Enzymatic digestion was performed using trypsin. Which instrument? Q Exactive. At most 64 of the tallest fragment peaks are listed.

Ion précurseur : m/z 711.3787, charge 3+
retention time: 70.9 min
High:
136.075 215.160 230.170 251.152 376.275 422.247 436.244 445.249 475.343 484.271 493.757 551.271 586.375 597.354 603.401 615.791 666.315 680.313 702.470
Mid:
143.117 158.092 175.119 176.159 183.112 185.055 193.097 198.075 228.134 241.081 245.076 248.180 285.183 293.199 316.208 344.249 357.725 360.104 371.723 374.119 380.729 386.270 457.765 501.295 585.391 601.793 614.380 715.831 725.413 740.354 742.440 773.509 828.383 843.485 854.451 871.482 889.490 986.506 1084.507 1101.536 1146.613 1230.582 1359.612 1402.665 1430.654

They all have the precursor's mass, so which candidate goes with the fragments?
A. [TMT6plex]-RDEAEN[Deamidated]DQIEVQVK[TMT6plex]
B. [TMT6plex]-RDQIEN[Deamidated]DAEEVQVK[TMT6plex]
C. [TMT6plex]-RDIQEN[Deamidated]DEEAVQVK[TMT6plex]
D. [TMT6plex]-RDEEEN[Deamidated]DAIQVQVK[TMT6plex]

Answer: C, [TMT6plex]-RDIQEN[Deamidated]DEEAVQVK[TMT6plex].

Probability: 99%
Fragment assignments:
| m/z | ion |
|---|---|
| 228.134 | internal VQ |
| 230.170 | cleaved tag |
| 245.076 | internal EN[Deamidated] |
| 251.152 | b2^2 |
| 360.104 | internal EN[Deamidated]D |
| 371.723 | b4^2 |
| 374.119 | internal DEE |
| 376.275 | y1 |
| 386.270 | b1 |
| 436.244 | b5^2 |
| 475.343 | y2 |
| 484.271 | b2-NH3 |
| 493.757 | b6^2 |
| 501.295 | b2 |
| 551.271 | b7^2 |
| 585.391 | y3-H2O |
| 586.375 | y3-NH3 |
| 597.354 | b3-NH3 |
| 603.401 | y3 |
| 614.380 | b3 |
| 615.791 | b8^2 |
| 680.313 | b9^2 |
| 702.470 | y4 |
| 715.831 | b10^2 |
| 725.413 | b4-NH3 |
| 742.440 | b4 |
| 773.509 | y5 |
| 843.485 | a5 |
| 854.451 | b5-NH3 |
| 871.482 | b5 |
| 986.506 | b6 |
| 1084.507 | b7-NH3 |
| 1101.536 | b7 |
| 1146.613 | y8 |
| 1230.582 | b8 |
| 1359.612 | b9 |
| 1402.665 | a10 |
| 1430.654 | b10 |